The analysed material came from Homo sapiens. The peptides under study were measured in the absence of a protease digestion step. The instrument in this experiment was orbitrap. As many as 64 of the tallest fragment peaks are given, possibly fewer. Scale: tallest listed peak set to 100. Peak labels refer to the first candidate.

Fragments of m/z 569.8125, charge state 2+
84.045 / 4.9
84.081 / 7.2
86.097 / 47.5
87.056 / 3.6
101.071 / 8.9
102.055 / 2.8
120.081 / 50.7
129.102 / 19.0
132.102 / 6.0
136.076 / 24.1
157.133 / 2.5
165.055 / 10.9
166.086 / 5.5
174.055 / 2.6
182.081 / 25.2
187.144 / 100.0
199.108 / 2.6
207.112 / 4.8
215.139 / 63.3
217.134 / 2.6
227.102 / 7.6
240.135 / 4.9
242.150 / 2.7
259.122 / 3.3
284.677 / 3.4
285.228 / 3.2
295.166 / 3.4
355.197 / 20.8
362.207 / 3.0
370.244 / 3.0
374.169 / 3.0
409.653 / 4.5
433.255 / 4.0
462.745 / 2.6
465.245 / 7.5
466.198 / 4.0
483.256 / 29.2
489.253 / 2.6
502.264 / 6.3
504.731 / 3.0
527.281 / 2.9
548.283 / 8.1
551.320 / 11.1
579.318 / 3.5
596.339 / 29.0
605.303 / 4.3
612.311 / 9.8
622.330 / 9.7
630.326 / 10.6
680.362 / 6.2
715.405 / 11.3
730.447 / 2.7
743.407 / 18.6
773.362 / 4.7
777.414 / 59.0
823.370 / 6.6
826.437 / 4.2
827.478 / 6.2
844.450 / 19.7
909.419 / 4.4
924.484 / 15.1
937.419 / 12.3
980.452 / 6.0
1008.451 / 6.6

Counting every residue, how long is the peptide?
Residue count: 9.

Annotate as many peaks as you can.
182.081 = y1; 295.166 = y2; 551.320 = y4; 680.362 = y5; 777.414 = y6; 924.484 = y7; 462.745 = y7 2+; 215.139 = b2; 362.207 = b3; 844.450 = b7; 187.144 = a2; 199.108 = internal PE-CO; 227.102 = internal PE; 242.150 = internal QI; 355.197 = internal PEK; 370.244 = internal KQI; 374.169 = internal FPE; 483.256 = internal PEKQ; 502.264 = internal FPEK; 596.339 = internal PEKQI; 84.045 = E-H2O immonium; 84.081 = K-NH3 immonium; 86.097 = L/I immonium; 101.071 = Q immonium; 102.055 = E immonium; 120.081 = F immonium; 136.076 = Y immonium

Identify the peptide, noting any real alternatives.
TLFPEKQIY - 99%

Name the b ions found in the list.
b2, b3 and b7.

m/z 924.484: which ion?
At m/z 924.484: y7, corresponding to the last 7 residues (FPEKQIY), charge 1+.

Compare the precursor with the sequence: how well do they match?
Theory gives m/z 569.8108; the error is then +3.0 ppm.

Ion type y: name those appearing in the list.
y1, y2, y4, y5, y6 and y7.